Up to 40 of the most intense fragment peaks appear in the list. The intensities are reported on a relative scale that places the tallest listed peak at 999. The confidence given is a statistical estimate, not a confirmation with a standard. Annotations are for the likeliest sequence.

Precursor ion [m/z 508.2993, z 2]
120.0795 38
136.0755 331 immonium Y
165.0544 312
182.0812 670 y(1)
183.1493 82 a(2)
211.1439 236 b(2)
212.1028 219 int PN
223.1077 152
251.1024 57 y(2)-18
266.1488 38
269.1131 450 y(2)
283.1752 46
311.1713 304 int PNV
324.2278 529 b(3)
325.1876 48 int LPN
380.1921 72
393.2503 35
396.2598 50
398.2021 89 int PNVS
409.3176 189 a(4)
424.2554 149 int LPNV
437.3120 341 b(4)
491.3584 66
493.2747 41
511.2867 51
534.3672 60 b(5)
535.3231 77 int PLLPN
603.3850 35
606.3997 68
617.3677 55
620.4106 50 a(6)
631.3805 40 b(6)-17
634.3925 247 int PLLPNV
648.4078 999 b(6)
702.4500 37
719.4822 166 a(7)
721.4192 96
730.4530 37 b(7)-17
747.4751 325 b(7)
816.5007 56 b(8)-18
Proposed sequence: LPLLPNVSY (very strong, 98%)
Calculated monoisotopic mass: 1014.5750 Da; Mass error: +8.9 ppm; Intensity explained: 83%; Bond coverage: 7 of 8; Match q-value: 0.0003; Protein's organism: Homo sapiens; Order taken from the database: L1-P2

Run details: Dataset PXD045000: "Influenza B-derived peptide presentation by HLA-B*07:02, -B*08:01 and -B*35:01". Sample origin: Homo sapiens. The sample: strain: C1R.B*35:01; material: B-lymphoblastoid cells; genotype: transfected with HLA-B*35:01; treatment: uninfected; extract: HLA class I peptides immunopurified with W6/32 antibody; fraction: pool 1. The peptides were not produced by a protease digestion step. The spectra were recorded on Q Exactive.